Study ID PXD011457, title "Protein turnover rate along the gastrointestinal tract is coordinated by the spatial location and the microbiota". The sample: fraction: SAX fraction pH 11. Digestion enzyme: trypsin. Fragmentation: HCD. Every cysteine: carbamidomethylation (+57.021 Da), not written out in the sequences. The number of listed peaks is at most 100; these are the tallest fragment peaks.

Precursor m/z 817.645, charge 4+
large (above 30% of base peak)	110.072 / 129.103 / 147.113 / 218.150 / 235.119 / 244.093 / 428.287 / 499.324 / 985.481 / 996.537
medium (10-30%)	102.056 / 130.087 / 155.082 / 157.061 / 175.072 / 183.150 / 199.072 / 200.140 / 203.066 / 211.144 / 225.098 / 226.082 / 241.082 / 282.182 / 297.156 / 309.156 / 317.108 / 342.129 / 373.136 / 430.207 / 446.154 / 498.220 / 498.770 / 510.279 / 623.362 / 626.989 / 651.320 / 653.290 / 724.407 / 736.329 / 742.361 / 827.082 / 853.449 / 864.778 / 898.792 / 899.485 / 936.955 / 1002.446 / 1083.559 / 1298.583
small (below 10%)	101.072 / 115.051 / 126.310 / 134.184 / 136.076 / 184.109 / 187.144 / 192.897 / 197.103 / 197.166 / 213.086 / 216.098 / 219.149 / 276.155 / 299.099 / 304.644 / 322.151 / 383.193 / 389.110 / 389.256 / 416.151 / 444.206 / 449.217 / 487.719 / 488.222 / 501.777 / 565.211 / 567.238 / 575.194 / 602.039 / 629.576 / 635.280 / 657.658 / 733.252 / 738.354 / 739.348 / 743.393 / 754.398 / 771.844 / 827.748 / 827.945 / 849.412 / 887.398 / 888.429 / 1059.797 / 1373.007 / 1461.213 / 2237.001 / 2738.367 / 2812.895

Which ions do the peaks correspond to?
101.072 [Imm-Q], 102.056 [Imm-E], 110.072 [Imm-H], 129.103 [y1-H2O], 130.087 [y1-NH3], 147.113 [y1], 155.082 [int. PG], 175.072 [a2], 183.150 [int. PI-CO], 197.103 [int. HS-CO], 200.140 [y2-H2O], 203.066 [b2], 211.144 [int. PI], 216.098 [int. NE-CO], 218.150 [y2], 225.098 [int. HS], 226.082 [int. NE-H2O], 235.119 [int. PH], 244.093 [int. NE], 282.182 [int. API], 297.156 [int. PAQ], 299.099 [b3-H2O], 309.156 [int. PPN], 317.108 [b3], 322.151 [int. SPH], 373.136 [int. NEE], 383.193 [int. PGVE], 428.287 [y4], 446.154 [b4], 498.220 [int. PGVED], 498.770 [y10²⁺], 499.324 [y5], 575.194 [b5], 743.393 [y7], 827.082 [y25³⁺], 864.778 [y26³⁺], 888.429 [y18²⁺], 899.485 [y9], 936.955 [y19²⁺], 985.481 [y20²⁺], 996.537 [y10], 1002.446 [b9], 1083.559 [y11], 1298.583 [b12]

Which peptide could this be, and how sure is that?
1) SDNEETLGRPAQPPNAGESPHSPGVEDAPIAK	99%

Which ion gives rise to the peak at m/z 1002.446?
The m/z 1002.446 peak is b9, meaning the first 9 residues (SDNEETLGR), charge 1+.

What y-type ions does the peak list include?
y1, y2, y4, y5, y7, y9, y10, y11, y18, y19, y20, y25 and y26.